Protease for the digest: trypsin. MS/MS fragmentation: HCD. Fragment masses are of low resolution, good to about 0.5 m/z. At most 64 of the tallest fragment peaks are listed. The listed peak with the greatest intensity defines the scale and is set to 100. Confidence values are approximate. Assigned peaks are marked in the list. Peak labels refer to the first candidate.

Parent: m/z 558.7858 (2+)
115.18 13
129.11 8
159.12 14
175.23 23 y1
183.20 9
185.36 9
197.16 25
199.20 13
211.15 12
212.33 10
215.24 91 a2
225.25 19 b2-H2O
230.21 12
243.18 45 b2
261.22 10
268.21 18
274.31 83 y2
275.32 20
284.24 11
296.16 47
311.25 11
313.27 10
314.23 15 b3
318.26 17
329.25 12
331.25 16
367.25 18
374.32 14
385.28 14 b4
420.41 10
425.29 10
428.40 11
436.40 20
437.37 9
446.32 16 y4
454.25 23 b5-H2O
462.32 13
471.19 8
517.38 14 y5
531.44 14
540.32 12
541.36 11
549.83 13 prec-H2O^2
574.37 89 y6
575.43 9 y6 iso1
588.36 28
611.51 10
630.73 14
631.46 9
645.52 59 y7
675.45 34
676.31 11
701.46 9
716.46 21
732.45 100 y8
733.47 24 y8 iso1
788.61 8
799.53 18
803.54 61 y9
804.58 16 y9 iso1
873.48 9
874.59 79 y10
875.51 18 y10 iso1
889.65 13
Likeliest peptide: ELAASAGAGDVR - 0.99
PTMs: none
Chemical formula: C45H77N15O18
Calculated mass: 1115.5571 Da
Error: -0.0 ppm
Intensity explained: 56%
Cleavages seen: 9 of 11
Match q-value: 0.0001
Neutral mass: 1115.557 Da